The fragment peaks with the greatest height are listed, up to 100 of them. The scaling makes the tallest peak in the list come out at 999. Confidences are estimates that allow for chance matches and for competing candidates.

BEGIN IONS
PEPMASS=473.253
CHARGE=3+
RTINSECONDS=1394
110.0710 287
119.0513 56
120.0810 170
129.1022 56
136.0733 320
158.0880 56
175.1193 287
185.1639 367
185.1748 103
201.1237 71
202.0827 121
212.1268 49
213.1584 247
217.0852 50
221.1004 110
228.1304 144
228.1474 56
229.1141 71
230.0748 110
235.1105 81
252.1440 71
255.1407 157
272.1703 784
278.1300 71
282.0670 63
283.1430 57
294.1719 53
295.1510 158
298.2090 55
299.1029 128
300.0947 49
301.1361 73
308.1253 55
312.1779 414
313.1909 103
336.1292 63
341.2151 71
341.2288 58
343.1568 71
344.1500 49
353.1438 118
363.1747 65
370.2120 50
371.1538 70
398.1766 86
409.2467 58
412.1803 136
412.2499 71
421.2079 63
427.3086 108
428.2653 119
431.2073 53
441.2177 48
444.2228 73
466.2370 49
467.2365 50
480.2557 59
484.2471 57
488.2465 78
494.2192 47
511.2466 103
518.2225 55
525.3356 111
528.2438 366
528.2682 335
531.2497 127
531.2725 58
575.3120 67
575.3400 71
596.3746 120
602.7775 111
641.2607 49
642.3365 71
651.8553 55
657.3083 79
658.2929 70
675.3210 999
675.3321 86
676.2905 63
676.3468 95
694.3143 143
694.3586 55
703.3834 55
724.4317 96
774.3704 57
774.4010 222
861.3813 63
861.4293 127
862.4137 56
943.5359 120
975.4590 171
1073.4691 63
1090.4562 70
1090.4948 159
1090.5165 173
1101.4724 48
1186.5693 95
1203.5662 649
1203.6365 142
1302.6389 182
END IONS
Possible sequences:
* VQIALAQYSGDPR, 0.99
Chemical formula: C62H100N18O20 | Share of listed intensity explained: 20% | Cleavages seen: 10 of 12 | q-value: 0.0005 | Protein match: Collagen alpha-1(XII) chain (Col12a1, Q60847) | Taxon: Mus musculus | Observed mass: 1416.737 Da
Peak labels:
  136.07 imm. Y
  175.12 y1
  228.13 b2
  255.14 y2-NH3
  272.17 y2
  341.22 b3
  412.25 b4
  444.22 y4
  525.34 b5
  531.25 y5
  596.37 b6
  694.31 y6
  724.43 b7

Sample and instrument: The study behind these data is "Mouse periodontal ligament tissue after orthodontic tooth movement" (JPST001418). Sample: Mus musculus. The sample: strain: C57BL/6J; material: periodontal ligament, distal side (tension); treatment: none (contralateral control molar); time: 14 days. Enzyme used for proteolysis: trypsin. Which instrument? TripleTOF 5600.